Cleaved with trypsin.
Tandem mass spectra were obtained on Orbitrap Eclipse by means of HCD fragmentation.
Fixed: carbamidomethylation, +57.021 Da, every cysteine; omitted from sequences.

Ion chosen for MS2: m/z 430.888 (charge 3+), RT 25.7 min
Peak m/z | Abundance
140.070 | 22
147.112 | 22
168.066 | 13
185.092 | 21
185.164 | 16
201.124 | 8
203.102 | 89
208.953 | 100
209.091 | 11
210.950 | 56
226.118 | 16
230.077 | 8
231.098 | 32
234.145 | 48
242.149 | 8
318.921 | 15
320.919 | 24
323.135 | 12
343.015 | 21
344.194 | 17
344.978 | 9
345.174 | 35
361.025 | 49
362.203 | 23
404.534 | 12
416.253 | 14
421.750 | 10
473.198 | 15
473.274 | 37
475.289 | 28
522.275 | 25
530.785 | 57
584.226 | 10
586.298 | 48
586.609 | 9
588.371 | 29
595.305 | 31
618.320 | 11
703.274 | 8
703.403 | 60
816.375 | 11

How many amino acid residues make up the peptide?
11 residues long.

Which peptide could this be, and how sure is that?
TEDNKDLIQSK (near certain, 99%)

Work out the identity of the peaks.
{"a2": 203.10, "y6": 703.40, "y9 2+": 530.79, "y10-H2O 2+": 586.30, "y2": 234.15, "y8 2+": 473.27, "y3-NH3": 345.17, "b2": 231.10, "y10 2+": 595.31, "y5": 588.37, "y4": 475.29, "y9-NH3 2+": 522.28, "y3": 362.20, "y1": 147.11, "y3-H2O": 344.19, "internal DNKD": 473.20, "y7 2+": 416.25, "b7": 816.38, "internal IQ": 242.15, "internal DN": 230.08}